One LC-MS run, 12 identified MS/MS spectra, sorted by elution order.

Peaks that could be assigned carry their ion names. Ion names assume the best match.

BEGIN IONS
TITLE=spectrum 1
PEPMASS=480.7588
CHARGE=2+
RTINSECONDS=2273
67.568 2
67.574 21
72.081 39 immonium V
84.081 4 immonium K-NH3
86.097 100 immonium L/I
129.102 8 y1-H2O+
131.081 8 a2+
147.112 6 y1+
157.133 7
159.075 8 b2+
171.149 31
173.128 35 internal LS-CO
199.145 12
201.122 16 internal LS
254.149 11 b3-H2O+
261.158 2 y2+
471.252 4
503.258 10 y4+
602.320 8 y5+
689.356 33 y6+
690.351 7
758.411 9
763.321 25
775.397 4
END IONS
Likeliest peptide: GTLSVNQNK, probability 0.99
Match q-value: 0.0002 | Protein: tRNA-cytidine(32) 2-sulfurtransferase (ttcA, Q88MD2) | Organism: Pseudomonas putida | Precursor neutral mass: 959.503 Da

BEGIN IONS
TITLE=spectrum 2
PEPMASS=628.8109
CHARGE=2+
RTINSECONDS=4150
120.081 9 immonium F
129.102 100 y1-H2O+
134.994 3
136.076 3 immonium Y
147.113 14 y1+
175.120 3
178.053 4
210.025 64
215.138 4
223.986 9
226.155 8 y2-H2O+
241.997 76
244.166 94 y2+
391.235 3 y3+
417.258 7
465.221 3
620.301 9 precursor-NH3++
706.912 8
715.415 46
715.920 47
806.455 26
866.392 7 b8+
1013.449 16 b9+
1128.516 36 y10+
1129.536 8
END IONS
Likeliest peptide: KSEASEAYFPK, probability 0.90
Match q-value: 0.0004 | Protein: Ribonuclease R (rnr, Q88DE6) | Organism: Pseudomonas putida | Precursor neutral mass: 1255.607 Da

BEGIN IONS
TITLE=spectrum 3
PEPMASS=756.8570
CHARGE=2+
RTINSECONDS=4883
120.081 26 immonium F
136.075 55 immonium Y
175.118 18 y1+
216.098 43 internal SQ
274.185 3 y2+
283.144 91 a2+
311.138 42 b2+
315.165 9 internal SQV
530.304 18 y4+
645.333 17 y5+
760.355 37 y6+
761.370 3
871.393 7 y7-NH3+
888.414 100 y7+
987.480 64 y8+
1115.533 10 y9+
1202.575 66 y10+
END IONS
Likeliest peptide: YFSQVQDDQQVR, probability 0.99
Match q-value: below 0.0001 | Protein: UDP-N-acetylenolpyruvoylglucosamine reductase (murB, Q88LM5) | Organism: Pseudomonas putida | Precursor neutral mass: 1511.699 Da

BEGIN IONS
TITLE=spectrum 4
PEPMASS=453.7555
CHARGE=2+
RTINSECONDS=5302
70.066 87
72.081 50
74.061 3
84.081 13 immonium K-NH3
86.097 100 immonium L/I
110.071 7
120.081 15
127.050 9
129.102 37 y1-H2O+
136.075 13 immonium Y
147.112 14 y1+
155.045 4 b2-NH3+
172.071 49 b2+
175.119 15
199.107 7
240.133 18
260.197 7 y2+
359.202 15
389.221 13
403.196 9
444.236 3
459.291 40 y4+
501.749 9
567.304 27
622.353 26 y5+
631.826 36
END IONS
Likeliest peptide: GNLYAQLK, probability 0.99
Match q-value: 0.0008 | Protein: Curved DNA-binding protein (cbpA, Q88DH7) | Organism: Pseudomonas putida | Precursor neutral mass: 905.496 Da

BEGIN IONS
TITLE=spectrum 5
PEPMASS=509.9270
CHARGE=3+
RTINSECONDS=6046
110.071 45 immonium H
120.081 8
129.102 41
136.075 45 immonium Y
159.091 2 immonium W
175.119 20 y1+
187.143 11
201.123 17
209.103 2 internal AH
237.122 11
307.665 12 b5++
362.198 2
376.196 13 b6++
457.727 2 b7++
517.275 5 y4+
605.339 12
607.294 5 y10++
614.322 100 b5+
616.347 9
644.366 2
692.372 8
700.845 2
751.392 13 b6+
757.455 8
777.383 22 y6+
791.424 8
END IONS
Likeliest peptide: KWLDAHYPNVER, probability 0.99
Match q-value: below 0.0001 | Protein: Bifunctional chorismate mutase/prephenate dehydratase (pheA, Q88M06) | Organism: Pseudomonas putida | Precursor neutral mass: 1526.759 Da

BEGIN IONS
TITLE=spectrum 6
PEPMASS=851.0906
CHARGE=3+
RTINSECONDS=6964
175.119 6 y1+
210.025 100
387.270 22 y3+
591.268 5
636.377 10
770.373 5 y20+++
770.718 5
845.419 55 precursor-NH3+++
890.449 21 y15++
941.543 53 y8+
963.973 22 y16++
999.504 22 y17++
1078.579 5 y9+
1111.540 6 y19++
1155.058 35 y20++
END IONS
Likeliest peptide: NKSSHAFFASVHC[+57.0215]HPQTLDVLR, probability 0.90
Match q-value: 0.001 | Protein: Glycine dehydrogenase (decarboxylating) 1 (gcvP1, Q88P65) | Organism: Pseudomonas putida | Precursor neutral mass: 2550.250 Da

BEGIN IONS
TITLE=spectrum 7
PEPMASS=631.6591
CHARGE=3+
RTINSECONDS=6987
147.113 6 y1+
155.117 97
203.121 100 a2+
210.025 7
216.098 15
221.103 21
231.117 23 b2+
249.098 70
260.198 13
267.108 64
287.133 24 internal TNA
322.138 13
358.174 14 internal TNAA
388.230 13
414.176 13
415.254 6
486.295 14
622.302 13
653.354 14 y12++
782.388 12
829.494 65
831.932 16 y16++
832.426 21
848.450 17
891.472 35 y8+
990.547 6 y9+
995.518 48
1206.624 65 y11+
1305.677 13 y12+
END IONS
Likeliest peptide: VMTNAAVSEVTEDGLKTK, probability 0.90
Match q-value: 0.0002 | Protein: NADH dehydrogenase (ndh, Q88Q70) | Organism: Pseudomonas putida | Precursor neutral mass: 1891.955 Da

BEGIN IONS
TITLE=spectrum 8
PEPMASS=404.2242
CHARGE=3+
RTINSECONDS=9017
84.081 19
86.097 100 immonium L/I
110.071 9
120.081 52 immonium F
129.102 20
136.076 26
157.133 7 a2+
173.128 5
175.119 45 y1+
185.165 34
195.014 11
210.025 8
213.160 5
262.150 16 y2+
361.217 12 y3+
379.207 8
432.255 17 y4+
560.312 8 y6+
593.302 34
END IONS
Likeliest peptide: LAFFATGAAVSR, probability 0.90
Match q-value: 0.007 | Precursor neutral mass: 1209.651 Da

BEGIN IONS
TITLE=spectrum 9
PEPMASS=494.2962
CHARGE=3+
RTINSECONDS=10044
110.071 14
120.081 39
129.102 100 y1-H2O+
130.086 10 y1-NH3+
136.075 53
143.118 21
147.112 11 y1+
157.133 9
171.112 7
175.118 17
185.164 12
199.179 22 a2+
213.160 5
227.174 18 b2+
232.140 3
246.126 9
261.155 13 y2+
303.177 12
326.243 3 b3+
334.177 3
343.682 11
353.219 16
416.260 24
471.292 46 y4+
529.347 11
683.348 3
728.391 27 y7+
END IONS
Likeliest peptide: LLVLGGSLGAEPLNK, probability 0.90
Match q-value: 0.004 | Protein: UDP-N-acetylglucosamine--N-acetylmuramyl-(pentapeptide) pyrophosphoryl-undecaprenol N-acetylglucosamine transferase (murG, Q88N76) | Organism: Pseudomonas putida | Precursor neutral mass: 1479.867 Da
Probable co-eluting peptide: GLYAITDSQLLAGR/3 at m/z 493.27, with b2+ (171.112), y1+ (175.118), y2+ (232.140), y3+ (303.177), b3+ (334.177), y4+ (416.260), y5+ (529.347)

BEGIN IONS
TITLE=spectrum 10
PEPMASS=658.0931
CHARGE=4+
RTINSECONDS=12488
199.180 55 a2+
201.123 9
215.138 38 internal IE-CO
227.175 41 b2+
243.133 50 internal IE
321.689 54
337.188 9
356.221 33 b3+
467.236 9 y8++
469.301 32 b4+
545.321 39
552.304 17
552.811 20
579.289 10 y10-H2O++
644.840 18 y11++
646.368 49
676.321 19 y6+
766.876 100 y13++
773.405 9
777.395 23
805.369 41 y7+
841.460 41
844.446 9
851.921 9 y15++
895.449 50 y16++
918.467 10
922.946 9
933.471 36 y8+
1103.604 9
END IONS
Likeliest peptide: LIELLEESGIDELEIKEGEESVR, probability 0.90
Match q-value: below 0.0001 | Protein: Biotin carboxyl carrier protein of acetyl-CoA carboxylase (accB, Q88QD5) | Organism: Pseudomonas putida | Precursor neutral mass: 2628.343 Da

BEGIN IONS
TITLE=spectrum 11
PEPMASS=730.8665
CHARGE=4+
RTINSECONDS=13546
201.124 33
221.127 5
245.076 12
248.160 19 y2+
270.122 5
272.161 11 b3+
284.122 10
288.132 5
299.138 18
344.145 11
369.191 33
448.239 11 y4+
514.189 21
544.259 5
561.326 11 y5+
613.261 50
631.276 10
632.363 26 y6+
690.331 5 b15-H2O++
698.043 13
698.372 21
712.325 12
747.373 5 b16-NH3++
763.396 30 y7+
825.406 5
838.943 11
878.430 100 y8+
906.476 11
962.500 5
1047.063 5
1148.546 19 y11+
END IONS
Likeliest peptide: GLTFGGNLAATAHDAIYVGNVDMALAETK, probability 0.90
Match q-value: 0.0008 | Protein: DUF945 domain-containing protein (PP_1230, Q88NH9) | Organism: Pseudomonas putida | Precursor neutral mass: 2919.437 Da

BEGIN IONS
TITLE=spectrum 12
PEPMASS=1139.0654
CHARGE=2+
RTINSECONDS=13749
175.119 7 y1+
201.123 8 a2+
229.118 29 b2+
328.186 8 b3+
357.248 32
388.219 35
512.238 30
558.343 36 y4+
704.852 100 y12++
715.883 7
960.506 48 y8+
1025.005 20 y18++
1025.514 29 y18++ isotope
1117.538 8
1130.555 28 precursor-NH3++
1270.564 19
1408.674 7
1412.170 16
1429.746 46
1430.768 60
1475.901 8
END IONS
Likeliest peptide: VEVVTPEDYLGDVMGDLNRR, probability 0.90
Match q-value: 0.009 | Protein: Elongation factor G 1 (fusA, Q88QN8) | Organism: Pseudomonas putida | Precursor neutral mass: 2276.116 Da

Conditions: The sample is from Pseudomonas putida KT2440. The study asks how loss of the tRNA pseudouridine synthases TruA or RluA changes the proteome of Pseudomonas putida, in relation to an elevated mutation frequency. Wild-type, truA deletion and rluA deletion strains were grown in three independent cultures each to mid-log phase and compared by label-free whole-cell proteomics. Experimental condition: strain: PaW85 (KT2440 isogenic); material: whole cells; genotype: wild type; medium: M9 glucose + casamino acids; time: mid-log phase. Digestion: trypsin. Recorded on LTQ Orbitrap XL.